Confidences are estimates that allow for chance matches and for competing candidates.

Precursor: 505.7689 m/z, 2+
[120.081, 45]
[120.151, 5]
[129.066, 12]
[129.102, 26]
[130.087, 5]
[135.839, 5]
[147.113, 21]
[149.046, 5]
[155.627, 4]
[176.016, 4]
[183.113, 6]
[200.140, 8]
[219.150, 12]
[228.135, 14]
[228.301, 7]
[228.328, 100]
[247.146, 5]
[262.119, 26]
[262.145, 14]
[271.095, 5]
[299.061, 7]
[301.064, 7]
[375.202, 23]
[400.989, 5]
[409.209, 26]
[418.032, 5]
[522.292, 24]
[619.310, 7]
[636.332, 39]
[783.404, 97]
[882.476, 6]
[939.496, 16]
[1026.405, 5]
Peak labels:
- y1 +K, 147.11
- y3 +FD, 409.21
- y4 +L, 522.29
- y5 +N, 636.33
- y6 +F, 783.40
- y7 +V, 882.48
- y8 +G, 939.50
- b2 +AG, 129.07
- b3 +V, 228.14
- b4 +F, 375.20
- y1-H2O, 129.10
- y1-NH3, 130.09
- y5-NH3, 619.31
- a3, 200.14
- internal-VF-CO, 219.15
- internal-VF, 247.15
- internal-FN, 262.12
- immonium F, 120.08
Peptide call: AGVFNLFDK, almost certain
Modified residues: none
Elemental formula: C48H71N11O13
Theoretical neutral mass: 1009.5233 Da
Precursor mass error: -0.0 ppm
Cleavages seen: 7 of 8
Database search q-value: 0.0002
From protein: Heme-repressible hemoglobin-binding protein (hgpA, A0AAX2J340)
Position in protein: 746-754
Species: Kingella kingae
Observed mass: 1009.523 Da

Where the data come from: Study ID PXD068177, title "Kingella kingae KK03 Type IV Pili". Organism: Kingella kingae PYKK081. The sample: strain: KK03; genotype: wild type; material: purified type IV pili; medium: chocolate agar. Enzymatic digestion was performed using trypsin. Tandem mass spectra were obtained on Orbitrap Exploris 480.